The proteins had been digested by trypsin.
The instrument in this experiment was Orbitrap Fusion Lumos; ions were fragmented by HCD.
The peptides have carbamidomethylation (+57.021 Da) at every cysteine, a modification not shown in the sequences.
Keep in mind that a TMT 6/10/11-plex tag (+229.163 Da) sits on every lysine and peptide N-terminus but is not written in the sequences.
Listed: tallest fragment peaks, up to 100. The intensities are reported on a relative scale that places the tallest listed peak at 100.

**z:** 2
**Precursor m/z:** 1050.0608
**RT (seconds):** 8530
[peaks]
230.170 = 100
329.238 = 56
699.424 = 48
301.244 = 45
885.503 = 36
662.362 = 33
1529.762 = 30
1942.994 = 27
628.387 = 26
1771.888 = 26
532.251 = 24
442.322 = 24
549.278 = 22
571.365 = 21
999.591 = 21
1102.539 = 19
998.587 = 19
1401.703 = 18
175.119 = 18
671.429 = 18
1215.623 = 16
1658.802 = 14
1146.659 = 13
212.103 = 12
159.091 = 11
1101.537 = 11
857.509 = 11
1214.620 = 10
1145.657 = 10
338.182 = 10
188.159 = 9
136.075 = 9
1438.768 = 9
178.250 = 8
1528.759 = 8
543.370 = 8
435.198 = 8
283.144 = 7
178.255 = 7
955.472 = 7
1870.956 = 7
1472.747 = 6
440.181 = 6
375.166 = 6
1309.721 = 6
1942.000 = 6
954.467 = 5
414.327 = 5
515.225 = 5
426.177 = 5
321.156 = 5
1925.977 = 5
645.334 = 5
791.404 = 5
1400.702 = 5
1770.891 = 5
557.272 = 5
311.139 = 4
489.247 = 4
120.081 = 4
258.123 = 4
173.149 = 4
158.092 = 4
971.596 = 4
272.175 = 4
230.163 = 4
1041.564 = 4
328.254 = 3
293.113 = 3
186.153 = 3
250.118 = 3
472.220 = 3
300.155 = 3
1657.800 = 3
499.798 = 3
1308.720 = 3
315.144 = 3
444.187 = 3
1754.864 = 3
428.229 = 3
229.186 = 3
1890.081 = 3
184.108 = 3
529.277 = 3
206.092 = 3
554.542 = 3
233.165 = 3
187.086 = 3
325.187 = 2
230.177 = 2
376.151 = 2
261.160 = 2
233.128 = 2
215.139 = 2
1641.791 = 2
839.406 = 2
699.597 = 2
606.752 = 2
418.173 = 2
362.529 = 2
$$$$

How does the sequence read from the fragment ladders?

At charge 2+, a precursor m/z of 1050.0608 gives a neutral mass of 2098.107 Da.

y series, C-terminal end first, starting from the mass of water plus a proton (19.018):
y1 175.119: +156.101 = R
y2 338.182: +163.063 = Y
y4 549.278: +211.096 = a gap that could be N + P
y5 662.362: +113.084 = L/I
y6 791.404: +129.042 = E
y7 954.467: +163.063 = Y
y8 1101.537: +147.070 = F
y9 1214.620: +113.083 = L/I
y10 1400.702: +186.082 = W
y ion 1528.759: +128.057 = a gap that could be Q, or A + G
y ion 1657.800: +129.041 = E
y ion 1770.891: +113.091 = L/I
Beyond the last y ion, up to the whole peptide (MH+): 328.22 = V with the terminal +229.16

For the b series, read from the N-terminus and start from a proton (1.007):
b1 329.238: +328.231 = V with the terminal +229.16
b2 442.322: +113.084 = L/I
b3 571.365: +129.043 = E
b4 628.387: +57.022 = G
b5 699.424: +71.037 = A
b6 885.503: +186.079 = W
b7 998.587: +113.084 = L/I
b8 1145.657: +147.070 = F
b9 1308.720: +163.063 = Y

The steps fix VLEGAWLFYEL<gap 211.096>YR, where a mass stands for residues that they leave open. L stands for leucine or isoleucine, which have the same mass.

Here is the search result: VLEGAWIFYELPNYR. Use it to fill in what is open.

211.096 Da is PN, whose residues add up to 211.096.
The peptide's calculated mass is 2098.109 Da.

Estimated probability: 0.99
Ions assigned:
mz,ion
230.17,cleaved tag
329.24,b1
699.42,b5
301.24,a1
885.50,b6
662.36,y5
628.39,b4
532.25,y4-NH3
442.32,b2
549.28,y4
571.37,b3
999.59,b7+i
998.59,b7
175.12,y1
671.43,a5
1146.66,b8+i
212.10,PN internal
159.09,Imm-W
1101.54,y8
857.51,a6
1214.62,y9
1145.66,b8
338.18,y2
136.08,Imm-Y
1528.76,y12
543.37,a3
435.20,y3-NH3
283.14,FY-CO internal
440.18,FYE internal
375.17,PNY internal
954.47,y7
414.33,a2
321.16,y2-NH3
645.33,y5-NH3
791.40,y6
1400.70,y10
1770.89,y14
311.14,FY internal
120.08,Imm-F
258.12,AW internal
158.09,y1-NH3
293.11,YE internal
300.16,LEG internal
1657.80,y13
1308.72,b9
315.14,GAW internal
444.19,EGAW internal
428.23,GAWI internal
184.11,PN-CO internal
233.17,IF-CO internal
325.19,LPN internal
261.16,IF internal